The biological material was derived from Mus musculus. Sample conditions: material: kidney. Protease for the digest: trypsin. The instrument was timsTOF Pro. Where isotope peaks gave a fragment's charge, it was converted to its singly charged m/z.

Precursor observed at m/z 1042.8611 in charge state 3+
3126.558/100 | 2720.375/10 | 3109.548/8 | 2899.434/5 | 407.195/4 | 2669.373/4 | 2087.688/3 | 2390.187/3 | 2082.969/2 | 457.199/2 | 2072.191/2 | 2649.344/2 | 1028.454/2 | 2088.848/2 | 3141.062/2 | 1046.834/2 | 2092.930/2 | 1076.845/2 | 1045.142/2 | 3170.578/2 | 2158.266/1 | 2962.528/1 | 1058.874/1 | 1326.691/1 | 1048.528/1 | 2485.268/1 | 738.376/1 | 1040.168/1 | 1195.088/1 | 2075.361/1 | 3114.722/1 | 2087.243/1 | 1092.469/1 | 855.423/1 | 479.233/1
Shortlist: {"NIDNPAIADIYTEHAHQVVVAK(hib)YAPSGF": "40%"}
Measured neutral mass: 3125.561 Da
Fragment ions: precursor (3126.558) | b(24) (2720.375) | y(26) (2899.434) | y(4) (407.195) | b(4) (457.199) | b(23) (2649.344) | y(24)-H2O²⁺ (1326.691) | y(22)-NH3 (2485.268) | b(7) (738.376) | y(21)²⁺ (1195.088) | y(7) (855.423)